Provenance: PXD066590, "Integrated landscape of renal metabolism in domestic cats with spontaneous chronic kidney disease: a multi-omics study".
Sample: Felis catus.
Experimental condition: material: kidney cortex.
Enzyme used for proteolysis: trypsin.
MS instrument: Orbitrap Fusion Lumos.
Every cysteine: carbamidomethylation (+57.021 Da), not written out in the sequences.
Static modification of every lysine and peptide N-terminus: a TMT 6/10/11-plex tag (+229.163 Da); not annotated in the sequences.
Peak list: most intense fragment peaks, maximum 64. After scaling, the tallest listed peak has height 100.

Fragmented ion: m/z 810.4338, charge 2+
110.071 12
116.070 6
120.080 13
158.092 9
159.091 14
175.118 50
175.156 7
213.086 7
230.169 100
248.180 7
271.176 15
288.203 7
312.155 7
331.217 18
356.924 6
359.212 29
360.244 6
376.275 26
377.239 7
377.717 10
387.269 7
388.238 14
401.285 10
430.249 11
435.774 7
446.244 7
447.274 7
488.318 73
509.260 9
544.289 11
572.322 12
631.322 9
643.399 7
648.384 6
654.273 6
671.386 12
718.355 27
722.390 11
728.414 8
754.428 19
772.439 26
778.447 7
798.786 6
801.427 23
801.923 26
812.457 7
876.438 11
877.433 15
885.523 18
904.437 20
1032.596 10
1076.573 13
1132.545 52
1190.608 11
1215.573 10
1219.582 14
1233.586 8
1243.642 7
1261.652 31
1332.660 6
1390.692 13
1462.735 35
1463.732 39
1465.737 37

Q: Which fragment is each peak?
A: 158.092 [y1-NH3] | 159.091 [Imm-W] | 175.118 [y1] | 230.169 [tag ion] | 271.176 [y2-NH3] | 288.203 [y2] | 331.217 [a1] | 359.212 [b1] | 387.269 [y3] | 430.249 [b2] | 488.318 [y4] | 544.289 [b3] | 631.322 [b4] | 718.355 [b5] | 801.427 [parent-H2O++] | 801.923 [parent-NH3++] | 876.438 [a6] | 904.437 [b6] | 1076.573 [y9] | 1132.545 [b8] | 1190.608 [y10] | 1215.573 [b9-H2O] | 1233.586 [b9] | 1243.642 [y11-H2O] | 1261.652 [y11] | 1332.660 [b10]

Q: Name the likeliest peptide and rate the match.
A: EANSSWLDTVIR
How sure: 99%